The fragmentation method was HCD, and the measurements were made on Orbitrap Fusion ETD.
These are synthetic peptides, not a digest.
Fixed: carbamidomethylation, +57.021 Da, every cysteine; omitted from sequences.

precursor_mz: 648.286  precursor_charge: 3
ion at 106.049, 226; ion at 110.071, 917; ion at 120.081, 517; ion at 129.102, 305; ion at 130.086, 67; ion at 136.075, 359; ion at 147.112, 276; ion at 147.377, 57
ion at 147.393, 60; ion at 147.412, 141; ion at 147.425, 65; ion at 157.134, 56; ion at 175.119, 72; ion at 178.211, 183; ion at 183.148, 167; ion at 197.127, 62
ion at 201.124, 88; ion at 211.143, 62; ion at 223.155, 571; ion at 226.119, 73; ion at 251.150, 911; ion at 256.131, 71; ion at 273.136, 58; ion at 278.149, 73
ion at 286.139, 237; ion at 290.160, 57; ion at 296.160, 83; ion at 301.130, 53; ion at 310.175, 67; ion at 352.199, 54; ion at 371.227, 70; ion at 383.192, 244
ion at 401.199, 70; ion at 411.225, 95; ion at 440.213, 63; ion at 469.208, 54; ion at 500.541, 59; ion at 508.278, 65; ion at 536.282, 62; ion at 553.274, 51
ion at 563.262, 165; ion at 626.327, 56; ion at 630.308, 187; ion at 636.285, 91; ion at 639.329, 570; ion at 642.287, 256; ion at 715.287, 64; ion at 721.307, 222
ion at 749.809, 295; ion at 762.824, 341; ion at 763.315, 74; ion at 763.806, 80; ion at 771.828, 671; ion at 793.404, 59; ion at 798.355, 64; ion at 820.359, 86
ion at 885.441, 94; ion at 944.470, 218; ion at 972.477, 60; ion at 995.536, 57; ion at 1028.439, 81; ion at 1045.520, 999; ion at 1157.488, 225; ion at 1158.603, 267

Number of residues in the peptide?
Peptide length = 17 residues.

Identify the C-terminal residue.
Serine, symbol S.

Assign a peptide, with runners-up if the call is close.
LGDIHFDDDEHFTPPTS - 0.99

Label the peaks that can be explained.
110.07 immonium H
771.83 b(13)^2+
120.08 immonium F
762.82 b(13)-18^2+
642.29 p-18^3+
383.19 y(4)-18
286.14 b(3)
106.05 y(1)
1157.49 b(10)
721.31 b(12)^2+
820.36 b(14)^2+
296.16 int. TPP
1028.44 b(9)
763.81 y(13)-18^2+
763.32 b(13)-18^2+ M+1
278.15 int. TPP-18
401.20 y(4)
798.36 b(7)
536.28 b(5)

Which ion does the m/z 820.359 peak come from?
The peak at m/z 820.359 comes from b(14)^2+, that is, the first 14 residues (LGDIHFDDDEHFTP), charge 2+.

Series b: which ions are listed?
b3, b5, b7, b9, b10, b12, b13 and b14.